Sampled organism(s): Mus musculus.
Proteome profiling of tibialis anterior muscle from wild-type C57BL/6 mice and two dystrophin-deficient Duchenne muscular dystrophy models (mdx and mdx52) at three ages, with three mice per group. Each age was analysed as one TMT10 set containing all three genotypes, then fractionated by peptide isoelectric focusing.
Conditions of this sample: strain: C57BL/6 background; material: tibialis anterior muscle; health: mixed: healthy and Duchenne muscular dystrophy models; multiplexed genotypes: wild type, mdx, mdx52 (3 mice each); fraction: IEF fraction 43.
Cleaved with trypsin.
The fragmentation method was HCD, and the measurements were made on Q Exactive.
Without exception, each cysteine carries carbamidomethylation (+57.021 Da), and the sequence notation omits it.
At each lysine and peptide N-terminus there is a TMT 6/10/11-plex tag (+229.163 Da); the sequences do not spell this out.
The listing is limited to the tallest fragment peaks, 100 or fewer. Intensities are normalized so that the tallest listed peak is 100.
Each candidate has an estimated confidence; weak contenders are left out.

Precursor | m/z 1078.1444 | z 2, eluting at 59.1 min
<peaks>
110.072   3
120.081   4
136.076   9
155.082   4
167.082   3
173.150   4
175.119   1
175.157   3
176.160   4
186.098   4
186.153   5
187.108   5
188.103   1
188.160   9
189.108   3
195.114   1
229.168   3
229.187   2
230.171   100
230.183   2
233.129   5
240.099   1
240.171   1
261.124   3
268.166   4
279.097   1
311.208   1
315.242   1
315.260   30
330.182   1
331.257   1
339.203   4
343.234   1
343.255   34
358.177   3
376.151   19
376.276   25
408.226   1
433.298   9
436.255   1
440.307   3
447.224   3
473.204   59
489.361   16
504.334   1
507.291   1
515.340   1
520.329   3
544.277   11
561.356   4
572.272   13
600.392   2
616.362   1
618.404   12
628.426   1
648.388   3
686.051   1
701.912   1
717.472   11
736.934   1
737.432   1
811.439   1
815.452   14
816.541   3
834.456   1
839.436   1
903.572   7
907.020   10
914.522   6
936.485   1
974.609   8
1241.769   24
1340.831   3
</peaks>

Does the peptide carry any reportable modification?
No, none.

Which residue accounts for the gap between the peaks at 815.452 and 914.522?
Peak-to-peak difference 99.070; matches valine (V), residue mass 99.068.

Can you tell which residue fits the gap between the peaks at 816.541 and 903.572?
The spacing comes out at 87.031. That corresponds to serine (S), residue mass 87.032.

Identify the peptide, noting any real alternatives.
LPPYDVPGIASVVELK
Conf.: secure, 99%

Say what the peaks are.
136.08: Imm-Y
230.17: whole tag
268.17: internal PGI
315.26: a1+
339.20: internal PGIA
343.26: b1+
358.18: internal PPY
376.15: internal PYD
376.28: y1+
440.31: b2+
473.20: internal PPYD
489.36: y2+
572.27: internal PPYDV
600.39: y3-H2O+
618.40: y3+
717.47: y4+
815.45: b5+
816.54: y5+
903.57: y6+
907.02: y15++
914.52: b6+
974.61: y7+
1241.77: y10+
1340.83: y11+

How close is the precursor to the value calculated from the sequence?
The expected m/z is 1078.1426, making the error +1.7 ppm.

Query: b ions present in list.
b1, b2, b5 and b6.